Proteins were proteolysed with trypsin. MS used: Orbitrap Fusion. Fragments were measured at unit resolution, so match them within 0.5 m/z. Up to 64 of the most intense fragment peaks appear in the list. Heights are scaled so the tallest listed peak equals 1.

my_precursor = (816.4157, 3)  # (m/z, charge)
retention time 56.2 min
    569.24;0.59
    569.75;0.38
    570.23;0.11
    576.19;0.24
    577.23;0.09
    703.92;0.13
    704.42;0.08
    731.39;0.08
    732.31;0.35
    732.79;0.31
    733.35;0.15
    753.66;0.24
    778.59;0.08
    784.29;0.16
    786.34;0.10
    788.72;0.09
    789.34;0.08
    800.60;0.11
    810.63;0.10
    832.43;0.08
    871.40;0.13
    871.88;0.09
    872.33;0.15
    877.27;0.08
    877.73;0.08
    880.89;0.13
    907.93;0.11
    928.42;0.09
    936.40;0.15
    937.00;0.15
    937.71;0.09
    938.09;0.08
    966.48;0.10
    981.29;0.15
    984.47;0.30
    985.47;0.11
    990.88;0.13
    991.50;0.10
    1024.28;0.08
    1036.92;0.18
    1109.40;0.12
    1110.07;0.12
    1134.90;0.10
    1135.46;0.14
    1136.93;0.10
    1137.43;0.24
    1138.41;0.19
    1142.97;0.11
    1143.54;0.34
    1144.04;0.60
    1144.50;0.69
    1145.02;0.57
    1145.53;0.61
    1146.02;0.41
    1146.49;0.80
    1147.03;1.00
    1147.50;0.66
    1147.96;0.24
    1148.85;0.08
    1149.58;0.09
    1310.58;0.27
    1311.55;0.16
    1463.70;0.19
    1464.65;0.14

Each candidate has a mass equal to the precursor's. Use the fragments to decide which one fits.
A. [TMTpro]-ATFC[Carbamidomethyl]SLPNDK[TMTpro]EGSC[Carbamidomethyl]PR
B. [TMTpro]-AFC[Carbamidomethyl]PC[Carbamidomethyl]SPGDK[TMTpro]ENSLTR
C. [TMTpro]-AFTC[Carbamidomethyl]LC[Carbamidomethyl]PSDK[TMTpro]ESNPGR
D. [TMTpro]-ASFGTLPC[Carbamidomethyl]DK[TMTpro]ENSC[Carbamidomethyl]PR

Option A, [TMTpro]-ATFC[Carbamidomethyl]SLPNDK[TMTpro]EGSC[Carbamidomethyl]PR.

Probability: 99%
Peak labels: y7^2+ 569.24 | y5 576.19 | y5 isotope 577.23 | y10^2+ 732.31 | b4 784.29 | y11^2+ 789.34 | precursor-H2O^3+ 810.63 | y12^2+ 832.43 | b5 871.40 | b10^2+ 871.88 | b11^2+ 936.40 | b6-H2O 966.48 | b6 984.47 | b6 isotope 985.47 | y15^2+ 1036.92 | b15^2+ 1136.93 | b9 1310.58 | b9 isotope 1311.55 | y10 1463.70 | y10 isotope 1464.65